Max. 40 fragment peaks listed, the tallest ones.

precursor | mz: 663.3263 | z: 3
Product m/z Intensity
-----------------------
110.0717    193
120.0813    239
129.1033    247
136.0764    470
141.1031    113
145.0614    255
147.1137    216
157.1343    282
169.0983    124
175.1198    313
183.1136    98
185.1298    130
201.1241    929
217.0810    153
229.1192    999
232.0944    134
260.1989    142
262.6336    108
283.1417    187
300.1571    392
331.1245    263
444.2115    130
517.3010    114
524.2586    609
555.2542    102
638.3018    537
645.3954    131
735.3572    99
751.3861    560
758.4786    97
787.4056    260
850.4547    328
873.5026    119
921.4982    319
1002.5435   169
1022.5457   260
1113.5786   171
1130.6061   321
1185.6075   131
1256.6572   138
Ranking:
- SGSPANFAAYTAVLNPHDR (high, 99%)
Chemical formula: C87H130N26O28 | Monoisotopic mass: 1986.9548 Da | Precursor mass error: +1.1 ppm | Intensity explained: 47% | Cleavages seen: 11 of 18 | Observed mass: 1986.957 Da | Cleavage: one end was not made by the enzyme | Order not fixed by the main ion series: S1-G2, P4-A8, P16-D18
Ions assigned:
* 110.0717 = Imm-H
* 120.0813 = Imm-F
* 136.0764 = Imm-Y
* 141.1031 = int(PA-CO)
* 145.0614 = b2
* 169.0983 = int(PA)
* 175.1198 = y1
* 232.0944 = b3
* 262.6336 = y4²⁺
* 283.1417 = int(PAN)
* 524.2586 = y4
* 638.3018 = y5
* 751.3861 = y6
* 850.4547 = y7
* 921.4982 = y8
* 1022.5457 = y9
* 1185.6075 = y10
* 1256.6572 = y11

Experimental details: Proteins were proteolysed with trypsin. Fragmentation technique: HCD.